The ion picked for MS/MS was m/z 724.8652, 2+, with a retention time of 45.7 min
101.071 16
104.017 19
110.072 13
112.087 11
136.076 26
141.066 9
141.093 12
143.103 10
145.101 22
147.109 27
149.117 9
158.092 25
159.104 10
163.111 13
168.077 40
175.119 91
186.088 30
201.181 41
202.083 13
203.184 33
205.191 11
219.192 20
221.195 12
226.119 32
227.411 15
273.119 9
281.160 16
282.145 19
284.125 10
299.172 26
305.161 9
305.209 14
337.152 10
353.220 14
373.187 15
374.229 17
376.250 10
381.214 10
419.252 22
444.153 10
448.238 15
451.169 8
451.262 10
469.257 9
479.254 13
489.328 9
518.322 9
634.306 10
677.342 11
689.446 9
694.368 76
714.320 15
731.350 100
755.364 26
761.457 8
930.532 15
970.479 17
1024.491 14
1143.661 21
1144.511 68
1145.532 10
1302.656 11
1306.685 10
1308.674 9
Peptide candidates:
1. (itraq8)-C(pam)FEPQFFR: 0.90
Calculated monoisotopic mass: 1447.7225 Da; Mass error: -4.6 ppm; Intensity explained: 26%; Cleavages seen: 4 of 7; Precursor neutral mass: 1447.716 Da; Order not shown by the fragments: F2-E3, P4-Q5
Fragment assignments: y1 (175.119) | y5 (694.368) | b3 (755.364) | y1-NH3 (158.092) | y7 (970.479) | Q immonium (101.071) | int. PQF (373.187) | b1 (479.254) | y5-NH3 (677.342) | R-NH3 immonium (112.087) | a1 (451.262) | y3 (469.257) | y2-NH3 (305.161)

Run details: The biological source of the sample is Capra hircus. Proteins were digested with trypsin. Measurements were performed with Q Exactive HF as the instrument.